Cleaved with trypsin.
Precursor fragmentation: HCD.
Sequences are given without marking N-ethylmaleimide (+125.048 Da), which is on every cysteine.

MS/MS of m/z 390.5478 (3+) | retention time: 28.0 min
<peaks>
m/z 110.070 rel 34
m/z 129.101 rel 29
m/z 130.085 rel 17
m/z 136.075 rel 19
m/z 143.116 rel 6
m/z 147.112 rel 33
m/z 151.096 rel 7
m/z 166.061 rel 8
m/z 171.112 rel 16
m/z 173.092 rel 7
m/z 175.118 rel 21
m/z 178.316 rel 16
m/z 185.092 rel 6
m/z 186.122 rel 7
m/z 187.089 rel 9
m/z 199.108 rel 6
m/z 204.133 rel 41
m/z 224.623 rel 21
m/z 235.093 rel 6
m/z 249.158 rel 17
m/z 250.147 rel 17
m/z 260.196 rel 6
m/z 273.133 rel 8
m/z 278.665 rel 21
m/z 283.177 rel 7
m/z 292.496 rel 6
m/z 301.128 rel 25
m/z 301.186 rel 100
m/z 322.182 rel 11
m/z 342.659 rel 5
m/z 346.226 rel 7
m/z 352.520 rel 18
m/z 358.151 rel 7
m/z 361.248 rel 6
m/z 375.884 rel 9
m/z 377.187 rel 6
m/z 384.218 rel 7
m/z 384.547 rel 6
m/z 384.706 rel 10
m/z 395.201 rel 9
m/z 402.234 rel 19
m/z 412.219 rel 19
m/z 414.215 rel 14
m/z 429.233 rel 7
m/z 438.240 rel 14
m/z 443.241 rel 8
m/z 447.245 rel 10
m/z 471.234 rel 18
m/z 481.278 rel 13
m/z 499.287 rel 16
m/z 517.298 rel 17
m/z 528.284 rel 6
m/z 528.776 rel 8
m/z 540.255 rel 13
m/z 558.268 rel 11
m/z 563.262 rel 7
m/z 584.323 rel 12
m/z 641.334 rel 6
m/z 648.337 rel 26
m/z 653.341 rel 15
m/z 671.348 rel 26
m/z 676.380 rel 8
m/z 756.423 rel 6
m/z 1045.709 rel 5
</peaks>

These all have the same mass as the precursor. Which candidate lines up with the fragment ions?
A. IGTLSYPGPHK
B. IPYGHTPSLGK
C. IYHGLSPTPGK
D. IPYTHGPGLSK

Candidate C. b and y ions with a match: 4 for A, 3 for B, 15 for C and 2 for D.

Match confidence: very strong
Identified fragments: immonium H at 110.070; y1-H2O at 129.101; y1-NH3 at 130.085; immonium Y at 136.075; int. GL-CO at 143.116; y1 at 147.112; y3 2+ at 151.096; int. GL at 171.112; int. SP at 185.092; y2-H2O at 186.122; int. PT at 199.108; y2 at 204.133; a2 at 249.158; y5 2+ at 250.147; int. YH-CO at 273.133; y3-H2O at 283.177; int. YH at 301.128; y3 at 301.186; int. YHG at 358.151; precursor-H2O 3+ at 384.547; b7 2+ at 384.706; int. HGLS at 395.201; y4 at 402.234; b3 at 414.215; y9-H2O 2+ at 438.240; a4 at 443.241; y9 2+ at 447.245; b4 at 471.234; y5-H2O at 481.278; y5 at 499.287; y10 2+ at 528.776; b5 at 584.323; b6-H2O at 653.341; b6 at 671.348; y8 at 756.423